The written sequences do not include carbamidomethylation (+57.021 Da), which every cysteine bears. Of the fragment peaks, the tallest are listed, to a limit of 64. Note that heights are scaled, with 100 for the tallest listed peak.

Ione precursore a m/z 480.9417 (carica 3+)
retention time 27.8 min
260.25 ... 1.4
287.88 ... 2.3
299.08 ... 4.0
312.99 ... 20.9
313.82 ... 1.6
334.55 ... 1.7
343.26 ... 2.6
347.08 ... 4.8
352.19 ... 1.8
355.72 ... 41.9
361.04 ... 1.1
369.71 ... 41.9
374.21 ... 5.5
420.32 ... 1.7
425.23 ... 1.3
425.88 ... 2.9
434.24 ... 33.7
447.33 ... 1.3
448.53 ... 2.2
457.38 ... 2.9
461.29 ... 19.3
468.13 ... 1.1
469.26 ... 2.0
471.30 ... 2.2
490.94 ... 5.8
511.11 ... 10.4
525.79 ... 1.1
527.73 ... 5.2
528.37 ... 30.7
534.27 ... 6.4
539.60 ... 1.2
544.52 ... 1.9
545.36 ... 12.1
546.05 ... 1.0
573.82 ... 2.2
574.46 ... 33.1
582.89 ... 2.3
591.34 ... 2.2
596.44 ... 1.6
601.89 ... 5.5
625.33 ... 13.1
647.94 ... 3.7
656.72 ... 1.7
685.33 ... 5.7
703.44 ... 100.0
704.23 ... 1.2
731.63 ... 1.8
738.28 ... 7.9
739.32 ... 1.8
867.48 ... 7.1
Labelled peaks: 374.21 y3 | 461.29 y4 | 574.46 y5 | 287.88 y5^2 | 703.44 y6 | 457.38 y8^2 | 299.08 b3 | 528.37 b5 | 625.33 b6 | 312.99 b6^2 | 738.28 b7 | 369.71 b7^2 | 867.48 b8 | 434.24 b8^2 | 490.94 b9^2 | 534.27 b10^2 | 591.34 b11^2 | 511.11 b5-17 | 739.32 b7+i
Sequence: KAVDNPLELSNLK, probability 0.99
Modifications: none | Elemental formula: C63H109N17O21 | Error: +3.4 ppm | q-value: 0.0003 | Neutral mass: 1439.803 Da | Order taken from the database: K1-V3, D4-N5, L12-K13

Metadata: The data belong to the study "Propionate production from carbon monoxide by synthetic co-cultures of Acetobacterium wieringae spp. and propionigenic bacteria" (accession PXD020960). Species listed for the study: Acetobacterium wieringae and Anaerotignum neopropionicum DSM 3847. Conditions of this sample: strain: Acetobacterium wieringae strain JM + Anaerotignum neopropionicum DSM 3847; material: cell pellet; treatment: carbon monoxide with 20 mM acetate; medium: basal medium with 1 mM formate, 0.1 g/L yeast extract, 20 mM acetate, CO/N2/CO2 (50:30:20) headspace; time: day 4; extract: SDS lysate, in-gel trypsin digest; fraction: gel slice 1. Peptides were produced with trypsin as the protease. Mass spectrometer LTQ Orbitrap, fragmentation CID. The fragment scans are low resolution (about ±0.5 m/z).